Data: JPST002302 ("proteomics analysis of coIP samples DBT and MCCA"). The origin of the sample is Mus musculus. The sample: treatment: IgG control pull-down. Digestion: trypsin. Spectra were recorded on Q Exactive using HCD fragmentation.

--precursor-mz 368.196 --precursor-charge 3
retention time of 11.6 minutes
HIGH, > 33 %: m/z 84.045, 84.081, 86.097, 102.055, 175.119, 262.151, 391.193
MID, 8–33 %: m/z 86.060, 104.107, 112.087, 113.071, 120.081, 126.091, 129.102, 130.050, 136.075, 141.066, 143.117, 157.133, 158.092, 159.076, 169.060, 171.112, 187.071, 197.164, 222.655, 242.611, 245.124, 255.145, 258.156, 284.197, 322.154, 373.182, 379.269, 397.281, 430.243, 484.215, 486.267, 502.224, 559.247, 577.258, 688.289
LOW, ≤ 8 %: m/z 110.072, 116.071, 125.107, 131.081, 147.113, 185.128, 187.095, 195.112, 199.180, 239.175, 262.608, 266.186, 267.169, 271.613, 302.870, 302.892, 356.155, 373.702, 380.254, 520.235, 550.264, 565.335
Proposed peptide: (+42.01)-KLLEGEESR (90%)
Calculated mass: 1101.5666 Da
Backbone bonds with an ion: 8 of 8
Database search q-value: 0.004
Observed mass: 1101.566 Da
Order not fixed by the main ion series: none
Annotated peaks:
175.119 → y1
262.151 → y2
391.193 → y3
520.235 → y4
577.258 → y5
171.112 → b1
86.060 → b1²⁺
284.197 → b2
397.281 → b3
158.092 → y1-NH3
245.124 → y2-NH3
373.182 → y3-H2O
187.095 → y3-H2O²⁺
502.224 → y4-H2O
559.247 → y5-H2O
688.289 → y6-H2O
266.186 → b2-H2O
267.169 → b2-NH3
379.269 → b3-H2O
380.254 → b3-NH3
565.335 → b5-H2O
143.117 → a1
159.076 → EG-CO internal
169.060 → EG-H2O internal
187.071 → EG internal
84.045 → immonium E-H2O
84.081 → immonium K-NH3
86.097 → immonium L/I
102.055 → immonium E
112.087 → immonium R-NH3